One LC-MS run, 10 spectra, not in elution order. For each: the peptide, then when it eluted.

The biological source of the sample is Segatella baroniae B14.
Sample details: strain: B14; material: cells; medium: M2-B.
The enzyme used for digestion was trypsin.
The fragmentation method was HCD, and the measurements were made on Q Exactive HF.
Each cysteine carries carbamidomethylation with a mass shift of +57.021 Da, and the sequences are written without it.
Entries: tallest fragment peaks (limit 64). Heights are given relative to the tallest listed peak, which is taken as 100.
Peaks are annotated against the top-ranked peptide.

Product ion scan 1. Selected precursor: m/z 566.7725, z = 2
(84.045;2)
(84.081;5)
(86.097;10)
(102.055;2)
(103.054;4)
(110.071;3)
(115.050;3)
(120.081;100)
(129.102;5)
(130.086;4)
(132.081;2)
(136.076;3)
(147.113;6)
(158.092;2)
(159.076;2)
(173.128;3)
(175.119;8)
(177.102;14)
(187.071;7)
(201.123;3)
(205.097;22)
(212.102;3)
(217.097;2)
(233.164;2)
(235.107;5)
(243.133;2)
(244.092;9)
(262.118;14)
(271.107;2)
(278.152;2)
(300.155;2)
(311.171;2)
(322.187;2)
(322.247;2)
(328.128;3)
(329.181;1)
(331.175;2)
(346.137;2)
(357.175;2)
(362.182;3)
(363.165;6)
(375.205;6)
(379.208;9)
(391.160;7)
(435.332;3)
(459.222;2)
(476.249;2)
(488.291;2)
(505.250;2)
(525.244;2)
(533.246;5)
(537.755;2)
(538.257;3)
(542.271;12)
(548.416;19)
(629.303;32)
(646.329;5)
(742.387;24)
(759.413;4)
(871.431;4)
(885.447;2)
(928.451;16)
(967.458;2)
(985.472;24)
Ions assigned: y1 +R = 175.12, y2 +F = 322.19, y3 +G = 379.21, y4 +Y = 542.27, y5 +S = 629.30, y6 +L = 742.39, y7 +E = 871.43, y8 +G = 928.45, y9 +G = 985.47, b2 +FG = 205.10, b3 +G = 262.12, b4 +E = 391.16, y1-NH3 = 158.09, y3-NH3 = 362.18, y4-NH3 = 525.24, y9-H2O = 967.46, a2 = 177.10, a4 = 363.17, int. GG = 115.05, int. GE-CO = 159.08, int. LS-CO = 173.13, int. GE = 187.07, int. LS = 201.12, int. EL = 243.13, int. GGE = 244.09, int. GEL = 300.16, int. GGEL = 357.18, imm(E-H2O) = 84.05, imm(L/I) = 86.10, imm(E) = 102.06, imm(F) = 120.08, imm(Y) = 136.08
Proposed peptide: FGGELSYGFR, 99%
Elution time: 60.4 minutes

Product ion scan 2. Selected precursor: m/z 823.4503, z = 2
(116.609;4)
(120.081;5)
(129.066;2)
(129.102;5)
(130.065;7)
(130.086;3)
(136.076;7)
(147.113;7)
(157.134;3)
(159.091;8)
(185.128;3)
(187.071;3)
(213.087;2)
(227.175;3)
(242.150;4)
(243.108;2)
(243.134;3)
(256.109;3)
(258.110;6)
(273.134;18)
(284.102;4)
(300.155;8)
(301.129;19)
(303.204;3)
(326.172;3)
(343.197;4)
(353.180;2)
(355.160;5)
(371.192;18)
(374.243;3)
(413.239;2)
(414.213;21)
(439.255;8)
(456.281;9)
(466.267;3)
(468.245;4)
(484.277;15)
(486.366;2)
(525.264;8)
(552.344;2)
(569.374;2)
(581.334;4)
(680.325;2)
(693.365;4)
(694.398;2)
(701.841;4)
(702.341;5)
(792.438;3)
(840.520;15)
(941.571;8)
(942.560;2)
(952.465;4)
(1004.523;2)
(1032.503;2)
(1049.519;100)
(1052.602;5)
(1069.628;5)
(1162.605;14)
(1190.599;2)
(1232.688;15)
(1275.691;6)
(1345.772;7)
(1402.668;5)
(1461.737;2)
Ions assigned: y1 +K = 147.11, y4 +ILI = 486.37, y7 +PEQ = 840.52, y8 +T = 941.57, y9 +Q = 1069.63, y10 +Y = 1232.69, y11 +L = 1345.77, b2 +NW = 301.13, b3 +L = 414.21, y1-H2O = 129.10, y1-NH3 = 130.09, y9-NH3 = 1052.60, b2-NH3 = 284.10, a2 = 273.13, int. PEQ = 355.16, int. PEQI = 468.25, int. PEQIL = 581.33, imm(Y) = 136.08, imm(W) = 159.09
Proposed peptide: NWLYQTPEQILIK, 99%
Likely also present: IAGELLPCVFNVSAR, charge 2, m/z 823.44; its peaks: b2 = 185.13, b3 = 242.15, b4 = 371.19, b5 = 484.28, y6 = 693.37, y7 = 792.44, y8 = 952.47, y9 = 1049.52, y10 = 1162.61, y11 = 1275.69
Elution time: 77.0 minutes

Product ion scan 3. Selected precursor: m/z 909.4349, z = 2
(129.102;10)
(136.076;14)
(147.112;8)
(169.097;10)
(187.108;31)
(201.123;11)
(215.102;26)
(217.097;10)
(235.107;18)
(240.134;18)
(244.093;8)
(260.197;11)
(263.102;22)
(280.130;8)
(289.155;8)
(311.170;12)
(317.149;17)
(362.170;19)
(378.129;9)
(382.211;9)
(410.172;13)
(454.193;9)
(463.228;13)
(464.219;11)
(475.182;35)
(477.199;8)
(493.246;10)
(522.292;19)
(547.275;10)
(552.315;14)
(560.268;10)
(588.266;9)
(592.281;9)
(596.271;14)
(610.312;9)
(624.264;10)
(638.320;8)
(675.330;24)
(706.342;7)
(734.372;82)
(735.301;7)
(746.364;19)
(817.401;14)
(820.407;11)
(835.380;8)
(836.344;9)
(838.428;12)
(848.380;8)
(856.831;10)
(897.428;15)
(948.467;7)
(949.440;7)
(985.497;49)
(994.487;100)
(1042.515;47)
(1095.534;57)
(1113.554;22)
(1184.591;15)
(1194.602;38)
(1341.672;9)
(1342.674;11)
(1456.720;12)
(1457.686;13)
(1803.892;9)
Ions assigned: y1 +K = 147.11, y2 +I = 260.20, y4 +FD = 522.29, y6 +PD = 734.37, y7 +Y = 897.43, y8 +P = 994.49, y9 +T = 1095.53, y10 +V = 1194.60, y11 +F = 1341.67, b2 +DV = 215.10, b3 +F = 362.17, b4 +D = 477.20, b5 +F = 624.26, y1-H2O = 129.10, a2 = 187.11, a5 = 596.27, int. VT = 201.12, int. FD-CO = 235.11, int. FD = 263.10, int. DFD = 378.13, int. FDF = 410.17, int. PDFD = 475.18, int. PDFDI = 588.27, int. PYPDFD = 735.30, imm(Y) = 136.08, y11 iso1 = 1342.67
Proposed peptide: DVFDFVTPYPDFDIK, 99%
Elution time: 83.3 minutes

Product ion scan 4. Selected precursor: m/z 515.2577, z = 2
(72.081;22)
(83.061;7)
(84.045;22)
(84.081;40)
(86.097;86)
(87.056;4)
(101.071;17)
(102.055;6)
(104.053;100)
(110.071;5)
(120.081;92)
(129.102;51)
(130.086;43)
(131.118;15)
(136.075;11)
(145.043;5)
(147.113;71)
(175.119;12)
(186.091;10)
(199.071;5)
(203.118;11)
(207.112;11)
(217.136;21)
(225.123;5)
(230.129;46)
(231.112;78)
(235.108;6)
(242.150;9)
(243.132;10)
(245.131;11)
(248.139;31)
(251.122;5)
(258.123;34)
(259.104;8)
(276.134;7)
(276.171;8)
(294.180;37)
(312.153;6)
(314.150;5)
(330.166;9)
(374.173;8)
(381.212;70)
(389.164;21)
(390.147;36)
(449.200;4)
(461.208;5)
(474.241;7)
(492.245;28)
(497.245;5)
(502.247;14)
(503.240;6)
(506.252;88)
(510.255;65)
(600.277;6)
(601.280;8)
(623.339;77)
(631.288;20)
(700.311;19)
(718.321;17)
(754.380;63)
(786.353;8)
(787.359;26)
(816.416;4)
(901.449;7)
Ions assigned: y1 +K = 147.11, y2 +F = 294.18, y3 +S = 381.21, y4 +E = 510.26, y5 +L = 623.34, y6 +M = 754.38, y7 +F = 901.45, b2 +QF = 276.13, y1-H2O = 129.10, y1-NH3 = 130.09, y2-H2O = 276.17, y4-H2O = 492.25, b2-H2O = 258.12, b3-H2O = 389.16, b3-NH3 = 390.15, b4-H2O = 502.25, b5-H2O = 631.29, b6-H2O = 718.32, a1 = 101.07, a2 = 248.14, precursor-H2O(2+) = 506.25, int. SF-CO = 207.11, int. ML-CO = 217.14, int. LE-H2O = 225.12, int. SF = 235.11, int. LE = 243.13, int. ML = 245.13, int. LES-H2O = 312.15, int. LES = 330.17, int. MLE = 374.17, int. MLES = 461.21, imm(E-H2O) = 84.05, imm(K-NH3) = 84.08, imm(L/I) = 86.10, imm(E) = 102.06, imm(M) = 104.05, imm(F) = 120.08
Proposed peptide: QFMLESFK, 99%
Elution time: 64.5 minutes

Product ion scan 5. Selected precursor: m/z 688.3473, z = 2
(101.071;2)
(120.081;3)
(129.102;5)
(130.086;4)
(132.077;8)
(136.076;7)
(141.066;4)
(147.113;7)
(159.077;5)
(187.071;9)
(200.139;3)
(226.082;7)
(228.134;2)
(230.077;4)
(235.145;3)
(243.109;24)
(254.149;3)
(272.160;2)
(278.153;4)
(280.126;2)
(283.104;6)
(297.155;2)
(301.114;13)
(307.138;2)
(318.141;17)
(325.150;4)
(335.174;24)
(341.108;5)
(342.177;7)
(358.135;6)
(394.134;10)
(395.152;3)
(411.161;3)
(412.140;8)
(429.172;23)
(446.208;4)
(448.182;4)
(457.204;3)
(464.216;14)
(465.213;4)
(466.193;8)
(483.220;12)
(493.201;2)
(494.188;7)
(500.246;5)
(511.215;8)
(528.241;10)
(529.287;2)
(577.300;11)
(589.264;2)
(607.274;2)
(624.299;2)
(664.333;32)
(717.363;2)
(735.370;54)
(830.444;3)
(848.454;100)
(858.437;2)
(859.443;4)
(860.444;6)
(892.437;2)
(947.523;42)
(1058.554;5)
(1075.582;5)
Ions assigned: y1 +K = 147.11, y2 +M = 278.15, y3 +G = 335.17, y4 +E = 464.22, y5 +L = 577.30, y6 +S = 664.33, y7 +A = 735.37, y8 +L = 848.45, y9 +V = 947.52, y10 +Q = 1075.58, b2 +AD = 187.07, b3 +N = 301.11, b4 +Q = 429.17, b5 +V = 528.24, y1-H2O = 129.10, y1-NH3 = 130.09, y4-H2O = 446.21, y7-H2O = 717.36, y8-H2O = 830.44, y10-NH3 = 1058.55, y10-H2O(2+) = 529.29, b3-H2O = 283.10, b4-H2O = 411.16, b5-NH3 = 511.22, b6-NH3 = 624.30, a2 = 159.08, a5 = 500.25, int. QV-CO = 200.14, int. QV = 228.13, int. DN = 230.08, int. NQ = 243.11, int. LAS-H2O = 254.15, int. LAS = 272.16, int. NQV = 342.18, int. DNQ = 358.14, int. DNQV = 457.20, imm(Q) = 101.07
Proposed peptide: ADNQVLASLEGMK, 99%
Elution time: 65.5 minutes

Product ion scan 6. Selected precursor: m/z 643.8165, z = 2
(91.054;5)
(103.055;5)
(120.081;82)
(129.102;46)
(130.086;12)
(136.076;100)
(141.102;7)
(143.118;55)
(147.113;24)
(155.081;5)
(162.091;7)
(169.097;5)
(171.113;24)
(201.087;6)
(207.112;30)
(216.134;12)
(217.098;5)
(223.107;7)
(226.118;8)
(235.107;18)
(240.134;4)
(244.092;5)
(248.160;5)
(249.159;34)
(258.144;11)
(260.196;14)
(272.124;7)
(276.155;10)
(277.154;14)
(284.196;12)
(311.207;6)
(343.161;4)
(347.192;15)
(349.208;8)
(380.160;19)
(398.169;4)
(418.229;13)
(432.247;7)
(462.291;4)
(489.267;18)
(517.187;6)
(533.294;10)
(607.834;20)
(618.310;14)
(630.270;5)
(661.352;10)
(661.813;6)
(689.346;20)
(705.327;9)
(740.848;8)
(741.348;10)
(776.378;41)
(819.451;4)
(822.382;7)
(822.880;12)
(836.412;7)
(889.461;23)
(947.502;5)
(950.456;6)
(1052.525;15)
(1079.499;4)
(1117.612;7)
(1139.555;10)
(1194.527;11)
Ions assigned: y1 +K = 147.11, y2 +I = 260.20, y4 +GD = 432.25, y5 +T = 533.29, y6 +Q = 661.35, y7 +D = 776.38, y8 +I = 889.46, y9 +Y = 1052.53, y10 +S = 1139.56, b2 +FS = 235.11, b3 +Y = 398.17, y1-H2O = 129.10, y1-NH3 = 130.09, y5-H2O(2+) = 258.14, b2-H2O = 217.10, b3-H2O = 380.16, a2 = 207.11, int. DQ = 244.09, int. YI-CO = 249.16, int. YI = 277.15, imm(F) = 120.08, imm(Y) = 136.08
Proposed peptide: FSYIDQTGDIK, 99%
Likely also present: GIIYASKDENFAEAAAEK, charge 3, m/z 642.99; its peaks: b2 = 171.11, y2 = 276.16, b3 = 284.20, y3 = 347.19, y4 = 418.23, y5 = 489.27, y6 = 618.31, y7 = 689.35, y8 = 836.41, y9 = 950.46, y10 = 1079.50, y11 = 1194.53
Elution time: 53.9 minutes

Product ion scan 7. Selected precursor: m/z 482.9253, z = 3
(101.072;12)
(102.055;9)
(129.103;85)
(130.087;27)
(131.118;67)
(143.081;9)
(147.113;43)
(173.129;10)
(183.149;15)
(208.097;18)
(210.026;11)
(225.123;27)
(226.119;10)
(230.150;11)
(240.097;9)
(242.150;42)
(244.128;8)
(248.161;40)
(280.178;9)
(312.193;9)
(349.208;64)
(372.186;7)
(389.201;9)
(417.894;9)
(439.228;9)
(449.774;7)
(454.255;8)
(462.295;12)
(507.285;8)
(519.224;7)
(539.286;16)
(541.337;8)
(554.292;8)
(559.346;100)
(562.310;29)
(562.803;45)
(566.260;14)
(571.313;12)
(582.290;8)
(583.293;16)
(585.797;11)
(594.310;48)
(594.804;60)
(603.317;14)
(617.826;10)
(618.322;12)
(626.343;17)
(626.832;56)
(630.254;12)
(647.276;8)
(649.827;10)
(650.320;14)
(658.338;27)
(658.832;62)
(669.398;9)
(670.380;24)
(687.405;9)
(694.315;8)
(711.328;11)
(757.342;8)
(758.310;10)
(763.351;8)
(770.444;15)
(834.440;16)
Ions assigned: y1 +K = 147.11, y2 +T = 248.16, y3 +T = 349.21, y4 +I = 462.30, y5 +P = 559.35, y5(2+) = 280.18, y6 +Q = 687.41, y7 +M[Oxidation] = 834.44, y9(2+) +DK = 539.29, y10(2+) +Q = 603.32, b2 +LQ = 242.15, y1-H2O = 129.10, y1-NH3 = 130.09, y2-H2O = 230.15, y5-H2O = 541.34, y6-H2O = 669.40, y6-NH3 = 670.38, y7-CH4SO = 770.44, y9-CH4SO(2+) = 507.29, y10-CH4SO(2+) = 571.31, y10-H2O(2+) = 594.31, y10-NH3(2+) = 594.80, y11-H2O(2+) = 658.34, y11-NH3(2+) = 658.83, b2-NH3 = 225.12, int. QP = 226.12, int. DK = 244.13, int. PIT = 312.19, int. QDK = 372.19, int. QDKM[Oxidation] = 519.22, imm(Q) = 101.07
Proposed peptide: LQQDKM[Oxidation]QPITTK, 99%
Elution time: 27.5 minutes

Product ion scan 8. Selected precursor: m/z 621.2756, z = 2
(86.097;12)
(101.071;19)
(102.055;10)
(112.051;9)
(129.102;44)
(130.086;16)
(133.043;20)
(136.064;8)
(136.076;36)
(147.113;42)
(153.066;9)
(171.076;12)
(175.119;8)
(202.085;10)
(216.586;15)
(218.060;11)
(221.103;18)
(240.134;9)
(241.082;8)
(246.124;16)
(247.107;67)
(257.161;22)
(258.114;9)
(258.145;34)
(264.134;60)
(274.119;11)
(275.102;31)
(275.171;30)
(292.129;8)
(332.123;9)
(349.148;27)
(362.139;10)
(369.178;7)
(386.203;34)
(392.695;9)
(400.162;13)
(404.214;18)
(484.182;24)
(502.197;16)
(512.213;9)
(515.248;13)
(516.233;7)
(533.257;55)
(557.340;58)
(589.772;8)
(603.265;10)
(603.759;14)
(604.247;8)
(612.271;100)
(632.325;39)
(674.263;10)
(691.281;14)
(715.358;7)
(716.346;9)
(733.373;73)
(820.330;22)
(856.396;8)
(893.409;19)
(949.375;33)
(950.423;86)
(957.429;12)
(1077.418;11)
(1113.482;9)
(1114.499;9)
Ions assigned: y1 +K = 147.11, y2 +Q = 275.17, y3 +E = 404.21, y4 +E = 533.26, y5 +V = 632.33, y6 +T = 733.37, y7 +C = 893.41, y8 +G = 950.42, y9 +Y = 1113.48, b2 +QY = 292.13, b3 +G = 349.15, y1-H2O = 129.10, y1-NH3 = 130.09, y2-H2O = 257.16, y2-NH3 = 258.15, y3-H2O = 386.20, y4-H2O = 515.25, y4-NH3 = 516.23, y6-H2O = 715.36, y6-NH3 = 716.35, b2-H2O = 274.12, b2-NH3 = 275.10, b3-NH3 = 332.12, b6-H2O = 691.28, b7-H2O = 820.33, b8-H2O = 949.38, a1 = 101.07, a2 = 264.13, precursor-H2O(2+) = 612.27, int. GC = 218.06, imm(E) = 102.06, imm(C(cam)) = 133.04, imm(Y) = 136.08
Proposed peptide: QYGCTVEEQK, 99%
Elution time: 29.8 minutes

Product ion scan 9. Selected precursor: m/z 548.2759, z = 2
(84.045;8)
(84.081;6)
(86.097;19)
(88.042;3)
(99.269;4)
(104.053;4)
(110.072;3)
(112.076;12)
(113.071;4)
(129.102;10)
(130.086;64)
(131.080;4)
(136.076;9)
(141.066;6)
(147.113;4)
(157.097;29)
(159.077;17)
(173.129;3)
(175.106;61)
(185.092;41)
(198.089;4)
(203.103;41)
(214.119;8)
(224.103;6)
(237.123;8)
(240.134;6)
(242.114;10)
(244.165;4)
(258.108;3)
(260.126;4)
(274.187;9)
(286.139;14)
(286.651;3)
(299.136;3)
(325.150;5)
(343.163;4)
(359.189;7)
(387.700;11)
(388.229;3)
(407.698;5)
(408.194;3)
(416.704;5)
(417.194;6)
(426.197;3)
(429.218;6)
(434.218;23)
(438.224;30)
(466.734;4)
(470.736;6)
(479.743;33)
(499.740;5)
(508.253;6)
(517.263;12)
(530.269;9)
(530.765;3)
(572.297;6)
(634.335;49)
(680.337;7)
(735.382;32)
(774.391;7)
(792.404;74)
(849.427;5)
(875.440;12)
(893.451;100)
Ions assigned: y2 +VR = 274.19, y3 +C = 434.22, y5 +SL = 634.34, y6 +T = 735.38, y7 +G = 792.40, y8 +T = 893.45, b2 +TT = 203.10, y3-NH3 = 417.19, y6-H2O(2+) = 359.19, y7-H2O = 774.39, y7-H2O(2+) = 387.70, y8-H2O = 875.44, y8-H2O(2+) = 438.22, b2-H2O = 185.09, b3-H2O = 286.14, b4-H2O = 343.16, a2 = 175.11, int. TG-CO = 131.08, int. TG-H2O = 141.07, int. TG = 159.08, int. TTG-H2O = 242.11, int. TTG = 260.13, imm(L/I) = 86.10
Proposed peptide: TTTGTSLCVR, 99%
Elution time: 36.8 minutes

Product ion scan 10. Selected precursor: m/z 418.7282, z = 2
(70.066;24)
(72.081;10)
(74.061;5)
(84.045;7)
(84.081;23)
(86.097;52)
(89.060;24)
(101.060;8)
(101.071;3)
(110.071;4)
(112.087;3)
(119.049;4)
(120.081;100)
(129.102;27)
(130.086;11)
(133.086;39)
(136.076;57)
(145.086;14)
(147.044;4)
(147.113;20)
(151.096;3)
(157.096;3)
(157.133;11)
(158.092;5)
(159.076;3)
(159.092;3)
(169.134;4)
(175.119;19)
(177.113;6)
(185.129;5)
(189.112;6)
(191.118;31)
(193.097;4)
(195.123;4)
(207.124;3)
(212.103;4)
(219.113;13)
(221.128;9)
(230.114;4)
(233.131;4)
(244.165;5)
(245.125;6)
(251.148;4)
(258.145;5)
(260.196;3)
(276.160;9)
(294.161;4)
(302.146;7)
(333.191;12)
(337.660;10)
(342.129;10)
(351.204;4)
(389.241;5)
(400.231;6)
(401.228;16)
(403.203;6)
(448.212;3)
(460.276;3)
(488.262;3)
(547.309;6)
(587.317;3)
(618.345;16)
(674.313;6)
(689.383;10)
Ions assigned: y1 +K = 147.11, y3 +LE = 389.24, y4 +A = 460.28, y5 +S = 547.31, y6 +A = 618.35, y7 +A = 689.38, b2 +FA = 219.11, y1-H2O = 129.10, y1-NH3 = 130.09, y2-H2O = 258.15, a2 = 191.12, int. AAS-H2O = 212.10, int. AAS = 230.11, imm(E-H2O) = 84.05, imm(K-NH3) = 84.08, imm(L/I) = 86.10, imm(F) = 120.08
Proposed peptide: FAASALEK, 99%
Elution time: 40.9 minutes